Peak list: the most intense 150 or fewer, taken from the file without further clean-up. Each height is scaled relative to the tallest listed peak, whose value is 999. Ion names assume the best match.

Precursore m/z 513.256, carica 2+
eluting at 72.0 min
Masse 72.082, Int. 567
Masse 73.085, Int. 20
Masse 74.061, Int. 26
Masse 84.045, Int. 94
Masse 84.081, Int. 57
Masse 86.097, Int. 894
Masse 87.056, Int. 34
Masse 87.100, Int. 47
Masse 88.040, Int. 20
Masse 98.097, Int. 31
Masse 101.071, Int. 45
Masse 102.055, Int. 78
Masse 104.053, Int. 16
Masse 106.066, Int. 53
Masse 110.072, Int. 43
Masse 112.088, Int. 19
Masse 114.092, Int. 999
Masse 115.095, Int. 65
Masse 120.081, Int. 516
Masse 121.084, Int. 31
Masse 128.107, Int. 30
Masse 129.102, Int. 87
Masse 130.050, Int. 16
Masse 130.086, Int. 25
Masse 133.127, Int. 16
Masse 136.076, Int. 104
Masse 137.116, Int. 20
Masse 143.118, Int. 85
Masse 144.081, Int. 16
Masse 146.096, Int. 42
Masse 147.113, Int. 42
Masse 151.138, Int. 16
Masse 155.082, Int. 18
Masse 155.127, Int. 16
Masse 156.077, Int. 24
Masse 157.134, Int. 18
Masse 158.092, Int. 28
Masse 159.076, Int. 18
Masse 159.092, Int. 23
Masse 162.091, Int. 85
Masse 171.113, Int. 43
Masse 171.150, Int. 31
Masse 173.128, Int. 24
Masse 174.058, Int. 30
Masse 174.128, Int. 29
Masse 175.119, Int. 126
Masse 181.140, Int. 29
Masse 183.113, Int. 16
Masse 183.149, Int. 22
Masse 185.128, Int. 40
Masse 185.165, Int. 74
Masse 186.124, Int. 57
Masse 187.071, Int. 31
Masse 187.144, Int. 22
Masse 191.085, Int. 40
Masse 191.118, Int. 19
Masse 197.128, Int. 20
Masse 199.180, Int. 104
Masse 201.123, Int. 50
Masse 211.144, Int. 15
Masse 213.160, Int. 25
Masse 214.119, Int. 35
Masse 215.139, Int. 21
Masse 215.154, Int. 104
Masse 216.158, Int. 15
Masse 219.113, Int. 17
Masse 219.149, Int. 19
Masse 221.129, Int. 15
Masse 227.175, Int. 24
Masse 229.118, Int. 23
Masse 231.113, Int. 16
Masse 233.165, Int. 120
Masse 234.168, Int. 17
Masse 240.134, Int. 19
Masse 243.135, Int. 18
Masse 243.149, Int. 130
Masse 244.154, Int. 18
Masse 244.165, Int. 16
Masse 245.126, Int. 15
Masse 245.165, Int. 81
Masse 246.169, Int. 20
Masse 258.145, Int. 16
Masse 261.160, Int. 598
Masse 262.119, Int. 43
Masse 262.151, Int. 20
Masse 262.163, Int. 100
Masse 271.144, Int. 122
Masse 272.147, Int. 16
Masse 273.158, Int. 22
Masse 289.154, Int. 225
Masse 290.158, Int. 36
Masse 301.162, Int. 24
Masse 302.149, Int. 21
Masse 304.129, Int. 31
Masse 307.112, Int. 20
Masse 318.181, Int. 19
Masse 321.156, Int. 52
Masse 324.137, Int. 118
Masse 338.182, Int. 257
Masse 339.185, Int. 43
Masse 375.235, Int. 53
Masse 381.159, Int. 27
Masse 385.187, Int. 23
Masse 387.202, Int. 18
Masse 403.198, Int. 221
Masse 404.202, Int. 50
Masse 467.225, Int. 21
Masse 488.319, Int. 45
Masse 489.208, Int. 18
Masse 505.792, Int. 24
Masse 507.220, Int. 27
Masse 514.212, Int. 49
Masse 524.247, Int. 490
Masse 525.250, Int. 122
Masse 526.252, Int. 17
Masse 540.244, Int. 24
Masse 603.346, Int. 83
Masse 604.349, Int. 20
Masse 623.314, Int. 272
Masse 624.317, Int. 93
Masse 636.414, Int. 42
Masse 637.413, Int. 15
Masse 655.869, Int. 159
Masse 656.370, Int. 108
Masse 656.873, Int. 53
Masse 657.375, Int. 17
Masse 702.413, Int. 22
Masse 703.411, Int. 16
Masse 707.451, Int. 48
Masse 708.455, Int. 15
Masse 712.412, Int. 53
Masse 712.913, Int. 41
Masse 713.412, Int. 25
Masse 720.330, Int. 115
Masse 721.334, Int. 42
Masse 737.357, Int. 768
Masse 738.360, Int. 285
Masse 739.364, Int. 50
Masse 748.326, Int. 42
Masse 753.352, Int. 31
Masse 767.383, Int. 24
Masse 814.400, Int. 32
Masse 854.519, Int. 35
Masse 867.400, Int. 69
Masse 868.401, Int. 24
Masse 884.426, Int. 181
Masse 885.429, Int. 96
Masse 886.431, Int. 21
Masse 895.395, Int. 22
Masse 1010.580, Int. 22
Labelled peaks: 114.092 a1, 737.357 y6, 261.160 a2, 72.082 imm(V), 120.081 imm(F), 524.247 y4, 738.360 y6+i, 623.314 y5, 338.182 y2, 289.154 b2, 403.198 b3, 884.426 y7, 175.119 y1, 271.144 b2-H2O, 525.250 y4+i, 720.330 y6-NH3, 136.076 imm(Y), 262.163 a2+i, 885.429 y7+i, 84.045 imm(E-H2O), 624.317 y5+i, 102.055 imm(E), 867.400 y7-NH3, 115.095 a1+i, 186.124 internal NV-CO, 321.156 y2-NH3, 404.202 b3+i, 739.364 y6+2i, 262.119 internal FN, 339.185 y2+i, 721.334 y6-NH3+i, 290.158 b2+i, 214.119 internal NV, 87.056 imm(N), 121.084 imm(F)+i, 187.071 internal GE, 158.092 y1-NH3, 507.220 y4-NH3, 868.401 y7-NH3+i, 385.187 b3-H2O, 467.225 y3, 886.431 y7+2i, 73.085 imm(V)+i, 112.088 imm(R-NH3), 159.076 internal GE-CO, 526.252 y4+2i, 272.147 b2-H2O+i
Hits:
1. [+42.0106]-VFNVGEYR (99%)
Modifications: acetylation on the N-terminus | Theoretical neutral mass: 1024.4978 Da | Cleavages seen: 7 of 7 | Neutral mass: 1024.497 Da

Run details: The sample originates from Homo sapiens. Digestion protease: trypsin. MS/MS fragmentation: HCD.